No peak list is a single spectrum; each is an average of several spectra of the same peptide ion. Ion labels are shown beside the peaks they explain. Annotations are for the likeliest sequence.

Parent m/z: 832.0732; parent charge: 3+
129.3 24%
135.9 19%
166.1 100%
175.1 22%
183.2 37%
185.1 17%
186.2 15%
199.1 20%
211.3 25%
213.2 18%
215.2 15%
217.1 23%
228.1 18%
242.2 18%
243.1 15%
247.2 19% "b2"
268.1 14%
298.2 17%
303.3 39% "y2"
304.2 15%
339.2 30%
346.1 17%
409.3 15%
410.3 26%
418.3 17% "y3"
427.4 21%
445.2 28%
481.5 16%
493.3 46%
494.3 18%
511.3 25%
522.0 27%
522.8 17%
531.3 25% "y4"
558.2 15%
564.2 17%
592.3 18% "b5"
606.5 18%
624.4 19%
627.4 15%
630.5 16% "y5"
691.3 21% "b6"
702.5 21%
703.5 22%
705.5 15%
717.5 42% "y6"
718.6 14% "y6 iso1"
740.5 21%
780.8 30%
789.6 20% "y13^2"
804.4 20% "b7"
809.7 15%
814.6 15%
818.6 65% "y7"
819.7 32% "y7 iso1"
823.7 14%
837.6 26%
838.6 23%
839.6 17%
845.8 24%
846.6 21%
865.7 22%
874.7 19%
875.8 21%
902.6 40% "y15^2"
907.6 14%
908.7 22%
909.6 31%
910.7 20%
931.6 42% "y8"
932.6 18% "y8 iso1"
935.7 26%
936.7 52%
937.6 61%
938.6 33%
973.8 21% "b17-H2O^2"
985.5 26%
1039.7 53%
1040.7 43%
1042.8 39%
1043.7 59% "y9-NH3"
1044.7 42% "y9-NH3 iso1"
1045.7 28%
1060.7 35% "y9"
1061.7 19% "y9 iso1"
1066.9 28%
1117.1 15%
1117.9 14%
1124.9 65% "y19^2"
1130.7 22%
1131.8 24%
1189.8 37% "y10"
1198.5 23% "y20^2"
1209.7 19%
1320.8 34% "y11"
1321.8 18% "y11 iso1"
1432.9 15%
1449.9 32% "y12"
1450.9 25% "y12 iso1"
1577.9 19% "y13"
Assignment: VM(ox)DDDVLLQEMEELTSVIDRK (confident)
Formula: C104H176N26O40S2
Calculated monoisotopic mass: 2493.1979 Da
Bond coverage: 17 of 20
Residues whose order the peaks leave open: R20-K21

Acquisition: The specimen is from Zea mays. The fragmentation method was HCD. Fragments were measured at unit resolution, so match them within 0.5 m/z.